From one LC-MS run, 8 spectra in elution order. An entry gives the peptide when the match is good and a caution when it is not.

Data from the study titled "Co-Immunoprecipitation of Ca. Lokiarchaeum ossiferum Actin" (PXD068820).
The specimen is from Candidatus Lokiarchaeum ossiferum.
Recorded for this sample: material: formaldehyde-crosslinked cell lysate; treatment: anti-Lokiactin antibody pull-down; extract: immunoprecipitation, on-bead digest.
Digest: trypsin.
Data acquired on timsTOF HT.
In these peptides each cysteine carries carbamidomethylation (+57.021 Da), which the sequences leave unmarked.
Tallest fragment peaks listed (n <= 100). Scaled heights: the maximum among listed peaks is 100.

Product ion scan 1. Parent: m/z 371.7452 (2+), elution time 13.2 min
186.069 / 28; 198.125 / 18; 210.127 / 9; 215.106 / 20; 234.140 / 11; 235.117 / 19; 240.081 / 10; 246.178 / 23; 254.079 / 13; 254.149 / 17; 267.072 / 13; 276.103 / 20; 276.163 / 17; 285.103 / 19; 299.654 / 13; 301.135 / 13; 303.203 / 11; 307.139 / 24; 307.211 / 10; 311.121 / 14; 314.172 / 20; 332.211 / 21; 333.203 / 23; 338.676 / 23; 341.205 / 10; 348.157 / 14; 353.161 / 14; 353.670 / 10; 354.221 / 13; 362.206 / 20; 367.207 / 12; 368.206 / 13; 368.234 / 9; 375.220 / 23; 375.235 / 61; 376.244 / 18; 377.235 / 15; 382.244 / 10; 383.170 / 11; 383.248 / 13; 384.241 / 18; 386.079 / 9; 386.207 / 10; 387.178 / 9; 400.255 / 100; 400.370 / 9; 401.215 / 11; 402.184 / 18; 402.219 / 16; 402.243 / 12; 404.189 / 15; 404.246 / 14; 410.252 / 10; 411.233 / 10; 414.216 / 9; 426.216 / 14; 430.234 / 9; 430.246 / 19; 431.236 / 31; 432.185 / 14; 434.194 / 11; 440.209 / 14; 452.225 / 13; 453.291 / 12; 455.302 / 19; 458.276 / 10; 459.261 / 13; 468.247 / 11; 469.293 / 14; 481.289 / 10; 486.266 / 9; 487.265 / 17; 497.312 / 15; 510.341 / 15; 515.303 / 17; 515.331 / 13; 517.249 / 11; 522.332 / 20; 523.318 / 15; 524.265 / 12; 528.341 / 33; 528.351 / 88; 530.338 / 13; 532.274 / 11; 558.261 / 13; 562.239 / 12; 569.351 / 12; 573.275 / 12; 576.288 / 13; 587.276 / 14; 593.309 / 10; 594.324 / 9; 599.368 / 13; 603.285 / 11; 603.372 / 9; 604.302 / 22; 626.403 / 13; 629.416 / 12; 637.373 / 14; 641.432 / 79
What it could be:
#1 TIKPGVK, 0.80
Observed mass: 741.476 Da
Annotation: 246.18 = y2, 303.20 = y3, 382.24 = y4-H2O, 400.26 = y4, 497.31 = b5, 528.35 = y5, 641.43 = y6

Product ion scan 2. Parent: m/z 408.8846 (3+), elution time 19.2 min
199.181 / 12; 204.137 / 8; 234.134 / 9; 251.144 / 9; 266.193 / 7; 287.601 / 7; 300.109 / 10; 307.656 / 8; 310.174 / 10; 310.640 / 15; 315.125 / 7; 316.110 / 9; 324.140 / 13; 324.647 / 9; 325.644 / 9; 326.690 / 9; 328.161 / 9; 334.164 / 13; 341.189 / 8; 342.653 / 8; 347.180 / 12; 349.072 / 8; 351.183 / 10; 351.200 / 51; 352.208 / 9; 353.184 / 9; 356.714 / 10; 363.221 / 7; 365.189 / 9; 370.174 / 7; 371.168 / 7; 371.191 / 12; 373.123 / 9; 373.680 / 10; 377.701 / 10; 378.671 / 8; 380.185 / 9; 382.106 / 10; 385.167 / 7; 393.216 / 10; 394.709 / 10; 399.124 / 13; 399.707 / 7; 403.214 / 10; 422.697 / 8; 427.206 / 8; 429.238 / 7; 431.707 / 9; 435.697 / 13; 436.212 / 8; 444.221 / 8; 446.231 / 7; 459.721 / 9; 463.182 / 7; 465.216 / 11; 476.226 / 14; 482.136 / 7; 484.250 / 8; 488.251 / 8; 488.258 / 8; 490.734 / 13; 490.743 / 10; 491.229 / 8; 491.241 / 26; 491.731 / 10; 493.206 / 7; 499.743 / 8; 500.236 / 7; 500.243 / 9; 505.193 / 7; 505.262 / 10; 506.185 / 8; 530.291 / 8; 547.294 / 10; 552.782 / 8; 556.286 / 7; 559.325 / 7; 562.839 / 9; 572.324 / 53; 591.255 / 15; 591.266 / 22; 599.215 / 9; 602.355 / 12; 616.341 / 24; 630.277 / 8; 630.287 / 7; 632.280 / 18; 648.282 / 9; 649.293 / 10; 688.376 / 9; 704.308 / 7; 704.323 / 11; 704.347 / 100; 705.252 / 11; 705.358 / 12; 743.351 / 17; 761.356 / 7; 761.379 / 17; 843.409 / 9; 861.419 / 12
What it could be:
#1 IIHTGNTHFGK, 0.60
Observed mass: 1223.632 Da
Annotation: 199.18 = a2, 204.14 = y2, 351.20 = y3, 371.19 = y10+++, 403.21 = p-NH3+++, 422.70 = y8-NH3++, 488.26 = y4, 490.73 = y9-H2O++, 491.23 = y9-NH3++, 499.74 = y9++, 500.24 = y9++ 13C, 556.29 = y10++, 743.35 = y7-NH3, 843.41 = y8-H2O, 861.42 = y8

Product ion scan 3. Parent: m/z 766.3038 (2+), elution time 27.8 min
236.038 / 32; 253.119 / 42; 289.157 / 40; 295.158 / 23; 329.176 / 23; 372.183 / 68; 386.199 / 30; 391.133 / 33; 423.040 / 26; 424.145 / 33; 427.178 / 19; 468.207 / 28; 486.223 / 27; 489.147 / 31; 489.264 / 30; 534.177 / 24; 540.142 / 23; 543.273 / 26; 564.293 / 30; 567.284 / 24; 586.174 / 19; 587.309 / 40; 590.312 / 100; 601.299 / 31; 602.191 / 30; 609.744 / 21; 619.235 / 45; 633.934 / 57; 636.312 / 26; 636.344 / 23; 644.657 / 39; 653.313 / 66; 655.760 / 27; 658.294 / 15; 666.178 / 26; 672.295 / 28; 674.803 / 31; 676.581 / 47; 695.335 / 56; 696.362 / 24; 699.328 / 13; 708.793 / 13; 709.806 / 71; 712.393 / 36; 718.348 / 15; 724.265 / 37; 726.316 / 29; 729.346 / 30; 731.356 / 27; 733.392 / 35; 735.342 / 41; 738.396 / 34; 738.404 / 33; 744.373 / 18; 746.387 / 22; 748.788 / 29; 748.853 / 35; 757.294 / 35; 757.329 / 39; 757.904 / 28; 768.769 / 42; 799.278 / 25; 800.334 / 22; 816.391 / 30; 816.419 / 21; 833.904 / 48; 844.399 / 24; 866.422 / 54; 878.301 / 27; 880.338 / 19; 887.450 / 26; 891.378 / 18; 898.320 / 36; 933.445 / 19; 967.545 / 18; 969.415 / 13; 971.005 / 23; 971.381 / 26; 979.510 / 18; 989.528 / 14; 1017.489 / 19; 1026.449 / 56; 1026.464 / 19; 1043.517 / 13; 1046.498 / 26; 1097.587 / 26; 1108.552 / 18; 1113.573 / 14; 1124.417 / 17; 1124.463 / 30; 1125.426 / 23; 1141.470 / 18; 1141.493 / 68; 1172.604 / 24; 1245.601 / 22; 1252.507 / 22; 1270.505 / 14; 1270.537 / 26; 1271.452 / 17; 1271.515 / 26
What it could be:
#1 DM(+15.99)QDCEFTVENK, 0.99
Formula: C61H94N16O26S2
Theoretical neutral mass: 1530.5967 Da
Observed mass: 1530.593 Da
Annotation: 372.18 = y3-H2O, 391.13 = b3, 489.26 = y4, 590.31 = y5, 666.18 = b5, 708.79 = y11++, 757.29 = p-H2O++, 866.42 = y7, 878.30 = b7-CH4SO, 1026.45 = y8, 1124.42 = b9-H2O, 1124.46 = y9-NH3, 1125.43 = b9-H2O 13C, 1141.49 = y9, 1252.51 = y10-NH3, 1271.45 = b10

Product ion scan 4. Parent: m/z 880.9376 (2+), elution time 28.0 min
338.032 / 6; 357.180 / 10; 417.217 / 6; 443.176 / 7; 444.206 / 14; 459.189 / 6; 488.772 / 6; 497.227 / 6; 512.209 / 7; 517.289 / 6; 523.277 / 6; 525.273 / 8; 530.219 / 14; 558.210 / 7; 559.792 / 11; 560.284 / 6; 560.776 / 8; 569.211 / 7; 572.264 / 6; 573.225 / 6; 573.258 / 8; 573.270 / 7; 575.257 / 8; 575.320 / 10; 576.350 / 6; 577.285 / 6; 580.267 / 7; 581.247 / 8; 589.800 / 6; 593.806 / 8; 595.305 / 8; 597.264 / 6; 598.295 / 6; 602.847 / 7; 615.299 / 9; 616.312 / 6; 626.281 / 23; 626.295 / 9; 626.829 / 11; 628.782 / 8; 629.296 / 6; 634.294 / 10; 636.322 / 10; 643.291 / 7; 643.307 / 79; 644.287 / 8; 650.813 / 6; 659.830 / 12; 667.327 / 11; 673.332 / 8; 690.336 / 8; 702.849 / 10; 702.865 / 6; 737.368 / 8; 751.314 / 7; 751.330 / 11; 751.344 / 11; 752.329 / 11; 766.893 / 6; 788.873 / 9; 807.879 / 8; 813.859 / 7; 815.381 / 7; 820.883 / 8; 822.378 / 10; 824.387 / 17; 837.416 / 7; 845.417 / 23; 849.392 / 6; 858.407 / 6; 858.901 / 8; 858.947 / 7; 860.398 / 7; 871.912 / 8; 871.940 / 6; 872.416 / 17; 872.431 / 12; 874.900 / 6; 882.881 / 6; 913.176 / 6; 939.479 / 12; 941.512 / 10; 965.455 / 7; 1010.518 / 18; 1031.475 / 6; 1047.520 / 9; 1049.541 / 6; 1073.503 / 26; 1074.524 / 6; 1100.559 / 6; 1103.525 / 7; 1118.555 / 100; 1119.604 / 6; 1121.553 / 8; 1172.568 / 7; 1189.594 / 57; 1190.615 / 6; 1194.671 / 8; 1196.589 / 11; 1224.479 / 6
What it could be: unknown
Observed mass: 1759.861 Da

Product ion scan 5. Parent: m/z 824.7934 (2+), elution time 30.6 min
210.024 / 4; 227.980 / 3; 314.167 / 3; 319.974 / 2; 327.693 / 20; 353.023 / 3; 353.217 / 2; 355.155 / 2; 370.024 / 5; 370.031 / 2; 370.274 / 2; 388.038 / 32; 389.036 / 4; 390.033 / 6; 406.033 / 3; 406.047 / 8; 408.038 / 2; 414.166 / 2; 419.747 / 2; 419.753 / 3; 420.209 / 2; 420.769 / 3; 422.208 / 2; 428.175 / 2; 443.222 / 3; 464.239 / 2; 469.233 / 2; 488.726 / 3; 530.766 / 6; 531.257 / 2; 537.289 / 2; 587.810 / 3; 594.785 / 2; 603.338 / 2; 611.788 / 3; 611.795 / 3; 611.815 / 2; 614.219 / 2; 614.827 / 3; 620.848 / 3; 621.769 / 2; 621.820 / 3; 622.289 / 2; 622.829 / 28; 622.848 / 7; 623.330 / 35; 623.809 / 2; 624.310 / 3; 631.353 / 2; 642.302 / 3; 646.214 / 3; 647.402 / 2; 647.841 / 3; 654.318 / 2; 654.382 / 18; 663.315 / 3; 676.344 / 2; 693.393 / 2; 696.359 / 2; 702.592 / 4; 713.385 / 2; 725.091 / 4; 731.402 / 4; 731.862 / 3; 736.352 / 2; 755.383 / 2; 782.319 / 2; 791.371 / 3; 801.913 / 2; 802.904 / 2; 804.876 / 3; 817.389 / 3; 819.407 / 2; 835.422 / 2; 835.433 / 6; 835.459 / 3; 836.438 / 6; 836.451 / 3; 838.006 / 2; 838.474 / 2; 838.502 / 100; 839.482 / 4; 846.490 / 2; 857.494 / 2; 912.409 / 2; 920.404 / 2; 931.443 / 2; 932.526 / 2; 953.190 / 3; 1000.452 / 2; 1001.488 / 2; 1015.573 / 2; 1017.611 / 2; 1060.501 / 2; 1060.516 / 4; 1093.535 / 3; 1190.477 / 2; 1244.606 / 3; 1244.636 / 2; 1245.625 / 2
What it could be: unidentified
Observed mass: 1647.572 Da

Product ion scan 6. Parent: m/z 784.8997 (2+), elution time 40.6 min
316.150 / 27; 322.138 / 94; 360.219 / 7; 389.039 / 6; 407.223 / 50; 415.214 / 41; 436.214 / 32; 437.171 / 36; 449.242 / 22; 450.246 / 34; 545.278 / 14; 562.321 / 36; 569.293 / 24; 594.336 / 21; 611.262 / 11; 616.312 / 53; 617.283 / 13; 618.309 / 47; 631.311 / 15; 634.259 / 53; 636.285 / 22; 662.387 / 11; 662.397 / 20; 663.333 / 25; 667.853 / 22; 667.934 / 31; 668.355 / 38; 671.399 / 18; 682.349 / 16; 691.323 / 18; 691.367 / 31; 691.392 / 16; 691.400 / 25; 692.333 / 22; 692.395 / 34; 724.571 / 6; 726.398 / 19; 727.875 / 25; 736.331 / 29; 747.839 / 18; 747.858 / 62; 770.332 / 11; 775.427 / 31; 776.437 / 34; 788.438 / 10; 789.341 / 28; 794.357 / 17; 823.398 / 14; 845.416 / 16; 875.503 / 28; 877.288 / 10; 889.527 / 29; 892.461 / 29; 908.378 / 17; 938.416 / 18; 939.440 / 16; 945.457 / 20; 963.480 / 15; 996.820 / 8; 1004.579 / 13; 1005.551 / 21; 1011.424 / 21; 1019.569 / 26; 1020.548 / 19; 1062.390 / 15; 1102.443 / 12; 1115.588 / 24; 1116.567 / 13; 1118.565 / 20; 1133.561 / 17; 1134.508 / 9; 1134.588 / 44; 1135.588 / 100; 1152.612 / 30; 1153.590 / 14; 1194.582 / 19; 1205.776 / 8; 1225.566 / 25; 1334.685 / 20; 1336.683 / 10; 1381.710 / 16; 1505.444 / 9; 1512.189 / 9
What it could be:
#1 AYSIDMINVTDAKK, 0.90
Formula: C68H113N17O23S
Theoretical neutral mass: 1567.7916 Da
Observed mass: 1567.785 Da
Annotation: 322.14 = b3, 562.32 = y5, 667.85 = y12++, 775.43 = y7, 1019.57 = y9, 1116.57 = y10-H2O, 1134.59 = y10, 1334.69 = y12

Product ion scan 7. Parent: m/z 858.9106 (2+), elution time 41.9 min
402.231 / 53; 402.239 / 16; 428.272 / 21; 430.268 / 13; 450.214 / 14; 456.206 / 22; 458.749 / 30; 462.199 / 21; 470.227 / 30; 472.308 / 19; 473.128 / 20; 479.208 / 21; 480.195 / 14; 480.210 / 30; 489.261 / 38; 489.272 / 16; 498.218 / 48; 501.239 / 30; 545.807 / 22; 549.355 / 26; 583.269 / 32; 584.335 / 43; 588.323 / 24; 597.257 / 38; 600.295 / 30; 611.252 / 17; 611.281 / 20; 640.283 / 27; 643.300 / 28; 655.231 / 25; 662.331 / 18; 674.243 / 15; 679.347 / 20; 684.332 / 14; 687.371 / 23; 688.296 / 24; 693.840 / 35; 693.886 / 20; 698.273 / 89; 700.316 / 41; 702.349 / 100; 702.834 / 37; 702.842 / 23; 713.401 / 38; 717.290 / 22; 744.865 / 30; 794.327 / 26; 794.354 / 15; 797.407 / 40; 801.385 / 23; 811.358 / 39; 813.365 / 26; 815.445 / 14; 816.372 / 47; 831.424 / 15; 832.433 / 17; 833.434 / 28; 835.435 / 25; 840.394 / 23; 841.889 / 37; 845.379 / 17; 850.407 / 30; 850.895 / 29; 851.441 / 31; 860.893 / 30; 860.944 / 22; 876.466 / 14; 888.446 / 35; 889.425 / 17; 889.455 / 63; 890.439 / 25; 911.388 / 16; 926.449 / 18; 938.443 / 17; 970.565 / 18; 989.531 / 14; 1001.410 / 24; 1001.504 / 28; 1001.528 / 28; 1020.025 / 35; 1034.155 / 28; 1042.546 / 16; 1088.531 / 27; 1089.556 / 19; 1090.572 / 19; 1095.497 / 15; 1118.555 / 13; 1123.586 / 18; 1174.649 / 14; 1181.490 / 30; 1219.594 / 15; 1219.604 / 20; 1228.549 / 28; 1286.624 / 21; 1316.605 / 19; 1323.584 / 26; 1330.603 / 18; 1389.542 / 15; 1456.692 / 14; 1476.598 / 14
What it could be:
#1 (-17.03)-QTTPSMSIGDNISPASK, 0.99
Formula: C71H117N19O28S
Theoretical neutral mass: 1715.8036 Da
Observed mass: 1715.807 Da
Annotation: 402.23 = y4, 480.21 = b5-H2O, 489.26 = y5, 498.22 = b5, 584.34 = y6-H2O, 611.25 = b6-H2O, 693.84 = y14-NH3++, 698.27 = b7-H2O, 702.35 = y14++, 811.36 = b8-H2O, 831.42 = y8, 850.41 = p-NH3++, 888.45 = y9, 1001.41 = b10, 1001.53 = y10, 1219.59 = y12, 1228.55 = b12

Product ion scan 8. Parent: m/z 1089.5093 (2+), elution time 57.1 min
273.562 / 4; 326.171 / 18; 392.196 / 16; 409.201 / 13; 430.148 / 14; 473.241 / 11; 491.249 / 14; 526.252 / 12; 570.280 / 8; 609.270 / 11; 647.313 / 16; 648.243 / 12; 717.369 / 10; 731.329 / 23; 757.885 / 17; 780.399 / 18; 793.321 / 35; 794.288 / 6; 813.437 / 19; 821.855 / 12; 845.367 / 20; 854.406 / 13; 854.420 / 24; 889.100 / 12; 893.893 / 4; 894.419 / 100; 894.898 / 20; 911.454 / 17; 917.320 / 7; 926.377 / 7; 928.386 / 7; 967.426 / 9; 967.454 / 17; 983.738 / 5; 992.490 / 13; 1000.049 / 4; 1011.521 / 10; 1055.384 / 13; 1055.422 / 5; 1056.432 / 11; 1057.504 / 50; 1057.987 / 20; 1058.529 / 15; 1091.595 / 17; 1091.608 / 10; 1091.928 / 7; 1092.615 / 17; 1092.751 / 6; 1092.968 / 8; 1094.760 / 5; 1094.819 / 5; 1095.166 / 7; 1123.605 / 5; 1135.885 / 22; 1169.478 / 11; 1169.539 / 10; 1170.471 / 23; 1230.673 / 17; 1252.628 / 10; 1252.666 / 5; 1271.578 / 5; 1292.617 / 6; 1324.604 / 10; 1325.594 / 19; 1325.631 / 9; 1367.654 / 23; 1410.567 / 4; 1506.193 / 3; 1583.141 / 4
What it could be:
#1 LMFPVEHGVIEDWMAM(+15.99)EK, 0.60
#2 LMFPVEHGVIEDWM(+15.99)AMEK, 0.30
Positional isomers that this scan does not fully resolve.
Observed mass: 2177.004 Da
Annotation (top candidate): 392.20 = b3, 717.37 = b6, 731.33 = y12++, 854.42 = b7, 893.89 = y15++, 911.45 = b8, 926.38 = y7, 967.45 = y16++, 992.49 = b9-H2O, 1055.42 = y8, 1057.50 = p-CH4SO++, 1123.61 = b10, 1252.63 = b11, 1324.60 = y11, 1367.65 = b12